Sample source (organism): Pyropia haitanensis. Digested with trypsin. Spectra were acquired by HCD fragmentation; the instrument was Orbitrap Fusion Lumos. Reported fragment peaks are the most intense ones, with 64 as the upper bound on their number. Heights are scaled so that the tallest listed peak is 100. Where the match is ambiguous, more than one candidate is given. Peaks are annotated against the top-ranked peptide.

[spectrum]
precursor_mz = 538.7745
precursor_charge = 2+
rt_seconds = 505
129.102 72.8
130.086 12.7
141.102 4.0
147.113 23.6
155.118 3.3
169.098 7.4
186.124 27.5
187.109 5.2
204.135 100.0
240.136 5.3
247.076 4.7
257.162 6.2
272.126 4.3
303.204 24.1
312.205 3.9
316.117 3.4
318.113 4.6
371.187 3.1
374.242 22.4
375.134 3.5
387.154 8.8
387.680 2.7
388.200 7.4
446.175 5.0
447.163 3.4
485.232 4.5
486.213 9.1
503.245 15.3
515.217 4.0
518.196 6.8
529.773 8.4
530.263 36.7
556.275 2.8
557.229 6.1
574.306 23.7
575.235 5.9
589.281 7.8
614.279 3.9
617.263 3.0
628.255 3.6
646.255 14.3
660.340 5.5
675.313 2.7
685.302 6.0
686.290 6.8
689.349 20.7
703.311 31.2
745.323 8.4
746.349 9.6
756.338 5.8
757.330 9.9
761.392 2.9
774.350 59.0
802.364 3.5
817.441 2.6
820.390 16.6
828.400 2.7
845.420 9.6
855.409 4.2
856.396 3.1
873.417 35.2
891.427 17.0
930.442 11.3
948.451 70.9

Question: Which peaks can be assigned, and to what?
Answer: 129.102 y1-H2O; 130.086 y1-NH3; 147.113 y1; 169.098 b2-NH3; 186.124 b2; 187.109 y2-NH3; 204.135 y2; 240.136 b3-NH3; 247.076 internal MD; 257.162 b3; 272.126 internal AEA; 303.204 y3; 316.117 internal DAE; 318.113 internal AMD; 374.242 y4; 375.134 internal GAMD; 387.154 internal DAEA; 387.680 b8++; 388.200 b4; 529.773 parent-H2O++; 530.263 parent-NH3++; 675.313 a7; 685.302 b7-H2O; 686.290 b7-NH3; 689.349 y7; 703.311 b7; 746.349 a8; 756.338 b8-H2O; 774.350 b8; 820.390 y8; 845.420 a9; 855.409 b9-H2O; 856.396 b9-NH3; 873.417 b9; 891.427 y9; 930.442 b10; 948.451 y10

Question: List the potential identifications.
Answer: KGAMDAEAVGK
Certainty: 99%